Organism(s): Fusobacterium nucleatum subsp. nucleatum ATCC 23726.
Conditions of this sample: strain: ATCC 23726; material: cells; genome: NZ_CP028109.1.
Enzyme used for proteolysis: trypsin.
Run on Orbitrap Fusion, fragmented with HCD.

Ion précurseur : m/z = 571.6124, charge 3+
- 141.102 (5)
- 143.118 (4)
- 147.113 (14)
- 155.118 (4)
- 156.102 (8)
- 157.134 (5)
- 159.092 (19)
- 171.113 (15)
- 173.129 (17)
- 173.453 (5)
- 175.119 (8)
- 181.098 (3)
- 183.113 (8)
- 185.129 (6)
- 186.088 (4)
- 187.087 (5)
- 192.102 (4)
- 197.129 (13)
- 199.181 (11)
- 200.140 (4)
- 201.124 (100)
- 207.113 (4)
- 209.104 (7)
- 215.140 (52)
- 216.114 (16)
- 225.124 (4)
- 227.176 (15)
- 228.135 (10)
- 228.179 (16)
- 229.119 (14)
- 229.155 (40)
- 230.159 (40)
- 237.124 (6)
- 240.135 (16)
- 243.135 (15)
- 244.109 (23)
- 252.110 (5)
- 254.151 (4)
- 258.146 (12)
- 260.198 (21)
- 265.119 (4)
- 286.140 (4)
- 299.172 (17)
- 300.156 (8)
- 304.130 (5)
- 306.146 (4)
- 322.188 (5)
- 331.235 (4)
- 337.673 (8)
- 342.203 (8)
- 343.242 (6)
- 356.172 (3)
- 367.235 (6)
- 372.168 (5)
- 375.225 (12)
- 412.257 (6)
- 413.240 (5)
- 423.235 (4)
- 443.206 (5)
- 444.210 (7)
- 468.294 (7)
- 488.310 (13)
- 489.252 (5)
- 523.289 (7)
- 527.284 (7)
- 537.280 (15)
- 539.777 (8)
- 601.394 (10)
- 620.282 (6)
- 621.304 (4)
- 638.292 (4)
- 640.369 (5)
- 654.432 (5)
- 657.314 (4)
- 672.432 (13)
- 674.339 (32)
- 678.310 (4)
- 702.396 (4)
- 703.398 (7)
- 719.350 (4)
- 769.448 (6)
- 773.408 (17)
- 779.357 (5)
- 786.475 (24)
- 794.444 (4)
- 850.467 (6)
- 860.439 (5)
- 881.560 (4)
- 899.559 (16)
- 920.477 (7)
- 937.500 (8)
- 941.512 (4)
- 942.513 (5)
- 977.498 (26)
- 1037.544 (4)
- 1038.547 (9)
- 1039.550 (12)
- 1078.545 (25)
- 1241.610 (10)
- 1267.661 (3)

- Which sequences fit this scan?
  * DIGWYTGFVHNTFR (confident, 99%)

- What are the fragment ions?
  * 159.092 = immonium W
* 175.119 = y1
* 201.124 = a2
* 229.119 = b2
* 258.146 = a3
* 286.140 = b3
* 306.146 = internal TGF
* 322.188 = y2
* 337.673 = y5^2
* 423.235 = y3
* 489.252 = y8^2
* 537.280 = y4
* 539.777 = y9^2
* 621.304 = y10^2
* 657.314 = y5-NH3
* 674.339 = y5
* 773.408 = y6
* 920.477 = y7
* 977.498 = y8
* 1078.545 = y9
* 1241.610 = y10
Probable co-eluting peptide: EIINALLDIK (2+, m/z 571.34): y1 147.113, b2 243.135, y2 260.198, y3 375.225, y4 488.310, y5 601.394, y6 672.432, y7 786.475, y8 899.559